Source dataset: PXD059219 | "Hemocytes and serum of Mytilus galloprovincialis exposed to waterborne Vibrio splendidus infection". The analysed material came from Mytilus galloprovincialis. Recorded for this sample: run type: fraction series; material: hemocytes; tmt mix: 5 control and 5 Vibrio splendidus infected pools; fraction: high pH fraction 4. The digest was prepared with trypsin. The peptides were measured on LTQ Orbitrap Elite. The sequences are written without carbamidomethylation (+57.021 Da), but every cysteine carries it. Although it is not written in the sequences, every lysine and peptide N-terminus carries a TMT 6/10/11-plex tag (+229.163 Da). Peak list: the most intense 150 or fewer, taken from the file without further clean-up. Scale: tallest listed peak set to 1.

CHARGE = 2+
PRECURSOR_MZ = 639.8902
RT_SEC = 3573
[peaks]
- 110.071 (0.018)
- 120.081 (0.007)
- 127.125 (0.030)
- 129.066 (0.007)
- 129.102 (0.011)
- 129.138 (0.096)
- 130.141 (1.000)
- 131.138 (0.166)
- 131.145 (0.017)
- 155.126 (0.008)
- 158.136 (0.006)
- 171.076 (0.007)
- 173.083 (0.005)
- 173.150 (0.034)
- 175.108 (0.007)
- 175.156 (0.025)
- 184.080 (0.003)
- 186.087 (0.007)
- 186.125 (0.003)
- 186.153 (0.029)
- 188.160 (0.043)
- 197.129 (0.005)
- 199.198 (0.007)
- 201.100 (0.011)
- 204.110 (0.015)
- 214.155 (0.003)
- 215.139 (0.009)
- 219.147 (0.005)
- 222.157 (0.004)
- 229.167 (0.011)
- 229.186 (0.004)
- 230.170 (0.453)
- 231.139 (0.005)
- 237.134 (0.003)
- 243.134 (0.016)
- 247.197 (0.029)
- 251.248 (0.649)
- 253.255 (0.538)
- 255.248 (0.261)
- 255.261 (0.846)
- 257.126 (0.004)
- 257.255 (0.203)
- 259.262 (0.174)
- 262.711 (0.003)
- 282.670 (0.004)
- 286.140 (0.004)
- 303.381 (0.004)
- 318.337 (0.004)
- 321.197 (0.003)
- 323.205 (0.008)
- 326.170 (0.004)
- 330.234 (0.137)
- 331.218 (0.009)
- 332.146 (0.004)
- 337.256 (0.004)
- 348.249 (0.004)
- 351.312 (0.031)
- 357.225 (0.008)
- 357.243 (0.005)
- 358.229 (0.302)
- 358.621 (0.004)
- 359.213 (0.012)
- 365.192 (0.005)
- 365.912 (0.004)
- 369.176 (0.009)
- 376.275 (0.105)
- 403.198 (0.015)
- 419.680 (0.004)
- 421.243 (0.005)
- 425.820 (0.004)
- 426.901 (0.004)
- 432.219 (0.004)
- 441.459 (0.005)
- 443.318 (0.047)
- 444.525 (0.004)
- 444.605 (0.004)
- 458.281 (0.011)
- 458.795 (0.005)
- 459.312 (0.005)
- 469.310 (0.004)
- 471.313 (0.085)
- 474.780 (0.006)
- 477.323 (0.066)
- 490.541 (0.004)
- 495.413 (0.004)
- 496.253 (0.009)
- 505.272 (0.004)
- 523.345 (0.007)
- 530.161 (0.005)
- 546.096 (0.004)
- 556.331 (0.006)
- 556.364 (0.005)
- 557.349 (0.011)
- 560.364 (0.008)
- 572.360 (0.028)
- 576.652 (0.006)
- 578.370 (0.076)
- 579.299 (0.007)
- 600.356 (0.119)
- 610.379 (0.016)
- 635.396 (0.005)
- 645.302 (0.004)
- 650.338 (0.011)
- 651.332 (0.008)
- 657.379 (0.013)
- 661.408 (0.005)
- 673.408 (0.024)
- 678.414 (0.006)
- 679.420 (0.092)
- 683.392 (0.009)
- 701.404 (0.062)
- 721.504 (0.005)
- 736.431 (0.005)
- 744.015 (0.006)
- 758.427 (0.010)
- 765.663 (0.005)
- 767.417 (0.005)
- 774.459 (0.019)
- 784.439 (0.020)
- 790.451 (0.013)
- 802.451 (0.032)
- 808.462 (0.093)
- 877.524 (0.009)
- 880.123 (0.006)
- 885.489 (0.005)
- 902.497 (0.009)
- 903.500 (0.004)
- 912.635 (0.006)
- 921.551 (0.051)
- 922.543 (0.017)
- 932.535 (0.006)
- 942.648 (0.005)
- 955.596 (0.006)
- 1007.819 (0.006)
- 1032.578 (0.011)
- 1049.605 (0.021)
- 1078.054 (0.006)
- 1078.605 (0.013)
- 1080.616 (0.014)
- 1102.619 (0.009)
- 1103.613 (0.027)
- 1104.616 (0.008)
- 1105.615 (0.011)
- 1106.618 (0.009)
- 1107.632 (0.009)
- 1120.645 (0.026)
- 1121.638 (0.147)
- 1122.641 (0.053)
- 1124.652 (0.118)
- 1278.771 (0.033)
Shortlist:
  QIETTTK (very high)
Elemental formula: C50[13C]8H101N11[15N]2O18 | Calculated monoisotopic mass: 1277.7597 Da | Mass error: +4.8 ppm | Cleavages seen: 6 of 6 | Source protein: LIM zinc-binding domain-containing protein (MGAL_10B005440, A0A8B6GV25) | Neutral mass: 1277.766 Da
Labelled peaks:
mz,ion
376.275,y1
477.323,y2
578.370,y3
679.420,y4
808.462,y5
921.551,y6
358.229,b1
471.313,b2
600.356,b3
701.404,b4
802.451,b5
459.312,y2-H2O
560.364,y3-H2O
661.408,y4-H2O
790.451,y5-H2O
683.392,b4-H2O
784.439,b5-H2O
885.489,b6-H2O
330.234,a1
443.318,a2
572.360,a3
673.408,a4
774.459,a5
1278.771,p
332.146,internal ETT
230.170,cleaved tag
127.125,reporter
129.138,reporter
130.141,reporter
131.138,reporter
131.145,reporter